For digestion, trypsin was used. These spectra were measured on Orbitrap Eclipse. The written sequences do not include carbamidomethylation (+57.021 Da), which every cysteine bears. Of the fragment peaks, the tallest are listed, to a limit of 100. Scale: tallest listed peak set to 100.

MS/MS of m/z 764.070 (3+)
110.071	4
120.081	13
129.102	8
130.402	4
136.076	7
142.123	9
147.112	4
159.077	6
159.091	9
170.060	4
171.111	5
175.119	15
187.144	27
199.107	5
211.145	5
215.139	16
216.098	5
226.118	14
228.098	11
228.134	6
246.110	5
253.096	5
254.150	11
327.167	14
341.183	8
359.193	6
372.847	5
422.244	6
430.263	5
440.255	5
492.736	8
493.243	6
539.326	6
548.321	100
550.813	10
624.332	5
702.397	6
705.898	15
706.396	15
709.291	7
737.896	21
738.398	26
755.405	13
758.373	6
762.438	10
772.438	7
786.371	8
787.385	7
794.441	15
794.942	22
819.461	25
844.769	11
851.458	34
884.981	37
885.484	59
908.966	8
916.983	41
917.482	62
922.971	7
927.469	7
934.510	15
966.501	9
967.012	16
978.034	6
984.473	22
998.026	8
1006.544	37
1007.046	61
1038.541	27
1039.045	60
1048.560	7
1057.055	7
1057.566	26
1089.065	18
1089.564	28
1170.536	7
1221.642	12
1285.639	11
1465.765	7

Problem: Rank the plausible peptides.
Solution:
- ITGSVMNINIM(ox)PALRDPIYR: 0.99

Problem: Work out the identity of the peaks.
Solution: {"y_1": 175.119, "y_4": 548.321, "y_6": 819.461, "y_9++": 550.813, "y_10++": 624.332, "y_12++": 737.896, "y_13++": 794.441, "y_14++": 851.458, "y_15++": 916.983, "y_16++": 966.501, "y_18++": 1038.541, "y_19++": 1089.065, "b_2": 215.139, "b_4": 359.193, "y_12-CH4SO++": 705.898, "y_13-CH4SO++": 762.438, "y_15-CH4SO++": 884.981, "y_16-CH4SO++": 934.510, "y_18-CH4SO++": 1006.544, "b_3-H2O": 254.150, "b_4-H2O": 341.183, "b_5-H2O": 440.255, "a_2": 187.144, "TGS-H2O internal": 228.098, "TGS internal": 246.110, "imm Y": 136.076, "y_12-CH4SO++ 13C": 706.396, "y_12++ 13C": 738.398, "y_13++ 13C": 794.942, "y_15-CH4SO++ 13C": 885.484, "y_15++ 13C": 917.482, "y_18-CH4SO++ 13C": 1007.046, "y_18++ 13C": 1039.045, "y_19++ 13C": 1089.564}